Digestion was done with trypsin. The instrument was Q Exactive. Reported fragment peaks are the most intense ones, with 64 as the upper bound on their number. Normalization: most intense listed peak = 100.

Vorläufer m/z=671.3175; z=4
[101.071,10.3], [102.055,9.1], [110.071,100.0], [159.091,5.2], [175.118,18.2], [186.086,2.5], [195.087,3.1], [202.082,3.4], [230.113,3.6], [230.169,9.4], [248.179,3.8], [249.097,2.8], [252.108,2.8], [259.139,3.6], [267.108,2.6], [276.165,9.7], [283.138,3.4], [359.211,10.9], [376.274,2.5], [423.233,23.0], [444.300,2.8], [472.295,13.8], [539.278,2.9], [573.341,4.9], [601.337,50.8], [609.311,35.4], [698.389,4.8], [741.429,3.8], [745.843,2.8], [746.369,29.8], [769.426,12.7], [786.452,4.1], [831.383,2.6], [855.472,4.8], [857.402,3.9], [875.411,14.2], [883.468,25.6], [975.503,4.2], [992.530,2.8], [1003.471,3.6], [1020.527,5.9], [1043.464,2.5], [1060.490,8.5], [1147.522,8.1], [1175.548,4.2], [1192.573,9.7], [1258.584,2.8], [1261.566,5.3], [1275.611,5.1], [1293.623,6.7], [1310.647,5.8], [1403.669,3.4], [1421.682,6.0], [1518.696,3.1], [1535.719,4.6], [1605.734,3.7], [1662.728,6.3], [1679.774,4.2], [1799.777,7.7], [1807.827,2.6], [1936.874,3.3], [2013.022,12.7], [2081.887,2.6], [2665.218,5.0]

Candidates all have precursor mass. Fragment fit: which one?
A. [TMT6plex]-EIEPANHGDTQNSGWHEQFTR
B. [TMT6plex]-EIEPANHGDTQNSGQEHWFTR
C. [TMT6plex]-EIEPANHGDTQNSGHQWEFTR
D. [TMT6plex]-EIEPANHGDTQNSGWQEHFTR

Choice B ([TMT6plex]-EIEPANHGDTQNSGQEHWFTR). Matches (b and y ions) = 25 for A, 28 for B, 25 for C and 25 for D.

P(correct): 0.99
Peak annotations: 175.118 is y1, 276.165 is y2, 423.233 is y3, 609.311 is y4, 746.369 is y5, 875.411 is y6, 1003.471 is y7, 1060.490 is y8, 1147.522 is y9, 1261.566 is y10, 745.843 is y12^2, 1662.728 is y14, 1799.777 is y15, 359.211 is b1, 472.295 is b2, 601.337 is b3, 698.389 is b4, 769.426 is b5, 883.468 is b6, 1020.527 is b7, 539.278 is b8^2, 1192.573 is b9, 1293.623 is b10, 1421.682 is b11, 1535.719 is b12, 1679.774 is b14, 1807.827 is b15, 1936.874 is b16, 259.139 is y2-17, 857.402 is y6-18, 1043.464 is y8-17, 1175.548 is b9-17, 1275.611 is b10-18, 1403.669 is b11-18, 1518.696 is b12-17, 831.383 is b14-18^2, 444.300 is a2, 573.341 is a3, 741.429 is a5, 855.472 is a6, 992.530 is a7, 186.086 is AN internal, 195.087 is HG internal, 202.082 is NS internal, 230.113 is TQ internal, 249.097 is EH-18 internal, 252.108 is NH internal, 267.108 is EH internal, 283.138 is PAN internal, 101.071 is immonium Q, 102.055 is immonium E, 110.071 is immonium H, 159.091 is immonium W, 230.169 is intact tag